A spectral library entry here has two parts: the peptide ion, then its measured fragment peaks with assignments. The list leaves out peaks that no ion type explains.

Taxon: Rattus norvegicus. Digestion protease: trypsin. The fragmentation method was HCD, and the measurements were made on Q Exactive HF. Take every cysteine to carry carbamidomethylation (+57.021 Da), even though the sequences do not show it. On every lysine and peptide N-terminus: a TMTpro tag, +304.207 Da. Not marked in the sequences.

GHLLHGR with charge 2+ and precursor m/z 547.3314
157.109;79 = y1-H2O
158.093;323 = y1-NH3
175.119;1000 = y1
232.141;158 = y2
305.214;160 = intact tag
308.172;91 = internal LHG
352.173;245 = y3-NH3
362.236;130 = b1
364.234;108 = internal HLL
369.199;171 = y3
471.300;132 = a2
499.295;403 = b2
584.384;94 = a3
595.367;109 = y5
612.380;256 = b3
725.463;140 = b4
Estimated probability: 0.99

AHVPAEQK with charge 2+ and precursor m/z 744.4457
169.097;24 = internal PA
209.140;70 = internal HV-CO
237.135;57 = internal HV
298.140;23 = internal PAE
305.214;163 = intact tag
348.257;151 = a1
376.252;523 = b1
426.198;53 = internal PAEQ
451.320;165 = y1
485.316;289 = a2
513.311;1000 = b2
561.368;19 = y2-H2O
562.352;36 = y2-NH3
579.379;92 = y2
584.384;257 = a3
612.379;344 = b3
690.411;26 = y3-H2O
708.422;79 = y3
779.460;34 = y4
858.498;19 = y5-H2O
876.511;574 = y5
975.580;43 = y6
Estimated probability: 0.99

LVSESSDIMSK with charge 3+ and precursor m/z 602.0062
199.071;150 = internal SE-H2O
217.082;146 = internal SE
272.088;139 = internal SSD-H2O
290.098;66 = internal SSD
305.214;325 = intact tag
390.303;191 = a1
418.298;807 = b1
451.320;606 = y1
489.372;77 = a2
517.367;819 = b2
538.352;1000 = y2
586.388;294 = b3-H2O
604.399;377 = b3
669.392;451 = y3
705.447;75 = a4
715.431;99 = b4-H2O
733.442;509 = b4
802.463;78 = b5-H2O
820.473;71 = b5
1022.532;634 = b7
Estimated probability: 0.99